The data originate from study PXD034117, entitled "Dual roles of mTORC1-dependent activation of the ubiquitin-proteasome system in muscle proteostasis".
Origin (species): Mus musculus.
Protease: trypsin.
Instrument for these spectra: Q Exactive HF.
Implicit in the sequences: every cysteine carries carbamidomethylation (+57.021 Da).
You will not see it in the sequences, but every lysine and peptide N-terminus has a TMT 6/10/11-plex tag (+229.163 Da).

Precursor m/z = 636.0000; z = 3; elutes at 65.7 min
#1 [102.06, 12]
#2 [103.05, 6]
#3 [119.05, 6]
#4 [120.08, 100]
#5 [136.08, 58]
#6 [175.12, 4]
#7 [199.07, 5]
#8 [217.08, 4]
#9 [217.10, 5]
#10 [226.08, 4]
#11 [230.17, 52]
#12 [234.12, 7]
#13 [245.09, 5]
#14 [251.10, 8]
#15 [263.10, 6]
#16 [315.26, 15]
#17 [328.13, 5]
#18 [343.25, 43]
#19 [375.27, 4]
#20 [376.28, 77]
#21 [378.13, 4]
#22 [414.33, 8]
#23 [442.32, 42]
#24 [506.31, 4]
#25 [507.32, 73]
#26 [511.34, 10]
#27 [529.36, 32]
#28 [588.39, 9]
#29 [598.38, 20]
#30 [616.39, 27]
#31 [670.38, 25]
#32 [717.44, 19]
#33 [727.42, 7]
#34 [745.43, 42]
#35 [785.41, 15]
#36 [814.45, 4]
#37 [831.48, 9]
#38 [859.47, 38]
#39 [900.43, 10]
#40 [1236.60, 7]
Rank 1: LVSSENFDDYMK
Est. probability: 0.90
Modifications: only the fixed ones
Elemental formula: C79[13C]8H134N16[15N]2O27S
Theoretical neutral mass: 1904.9596 Da
Share of listed intensity explained: 93%
Backbone bonds with an ion: 11 of 11
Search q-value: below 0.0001
From protein: Fatty acid-binding protein, adipocyte (Fabp4, P04117)
Position in protein: 11-22
Residues the ladder does not order: none
Peak assignments: 376.28 is y1, 507.32 is y2, 670.38 is y3, 785.41 is y4, 900.43 is y5, 343.25 is b1, 442.32 is b2, 529.36 is b3, 616.39 is b4, 745.43 is b5, 859.47 is b6, 1236.60 is b9, 511.34 is b3-H2O, 598.38 is b4-H2O, 727.42 is b5-H2O, 315.26 is a1, 414.33 is a2, 588.39 is a4, 717.44 is a5, 831.48 is a6, 199.07 is internal-SE-H2O, 217.08 is internal-SE, 263.10 is internal-FD, 378.13 is internal-FDD, 102.06 is Imm-E, 120.08 is Imm-F, 136.08 is Imm-Y, 230.17 is intact tag